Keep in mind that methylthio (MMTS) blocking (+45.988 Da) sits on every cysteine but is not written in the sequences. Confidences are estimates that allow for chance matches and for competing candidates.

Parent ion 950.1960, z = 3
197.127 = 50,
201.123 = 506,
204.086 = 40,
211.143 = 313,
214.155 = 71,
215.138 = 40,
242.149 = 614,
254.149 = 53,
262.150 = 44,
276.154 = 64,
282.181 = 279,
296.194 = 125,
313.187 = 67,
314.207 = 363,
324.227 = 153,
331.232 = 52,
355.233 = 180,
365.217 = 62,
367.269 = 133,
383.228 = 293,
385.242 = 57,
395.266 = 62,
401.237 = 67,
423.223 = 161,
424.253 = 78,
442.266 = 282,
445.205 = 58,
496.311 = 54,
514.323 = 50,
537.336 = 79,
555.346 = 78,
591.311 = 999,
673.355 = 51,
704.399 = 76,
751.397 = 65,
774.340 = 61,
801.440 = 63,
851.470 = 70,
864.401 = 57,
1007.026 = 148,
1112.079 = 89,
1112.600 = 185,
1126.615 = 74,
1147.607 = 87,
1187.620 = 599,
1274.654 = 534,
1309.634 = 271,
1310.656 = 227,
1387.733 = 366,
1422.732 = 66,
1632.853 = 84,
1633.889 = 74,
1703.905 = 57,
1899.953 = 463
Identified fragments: 591.311 is y5, 242.149 is int(LQ), 201.123 is b2, 1899.953 is y16, 314.207 is b3, 211.143 is int(PI), 442.266 is b4, 282.181 is int(IAP), 355.233 is int(ILQ), 423.223 is y3, 324.227 is int(PIL), 1007.026 is y17 2+, 296.194 is b3-H2O, 1112.079 is y19 2+, 1147.607 is y20 2+, 537.336 is b5-H2O, 555.346 is b5, 424.253 is b4-H2O, 704.399 is y6, 1126.615 is y9, 214.155 is int(LQ-CO), 851.470 is y7, 313.187 is int(QIA), 276.154 is y2, 395.266 is int(IAPI), 445.205 is int(PAFE)
Best hit: SILQIAPILPGQQFTDKFFIPAFEK
Est. probability: 0.99
Modified residues: none
Monoisotopic mass: 2847.5575 Da
Mass error: +3.0 ppm
Bonds covered: 13 of 24
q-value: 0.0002
Protein match: Oxysterol-binding protein homolog 6 (OSH6, Q02201)
Position in protein: 406-430
Observed mass: 2847.566 Da
Order not fixed by the main ion series: S1-I2, P7-I8, P10-D16, K17-F18, P21-A22, E24-K25

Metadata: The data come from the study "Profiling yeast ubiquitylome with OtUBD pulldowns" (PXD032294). This one is from Saccharomyces cerevisiae. Recorded for this sample: material: whole cell lysate, affinity pulldown eluate; medium: YPD; time: mid-exponential phase. Enzymatic digestion was performed using trypsin. Measurements were performed with Q Exactive as the instrument.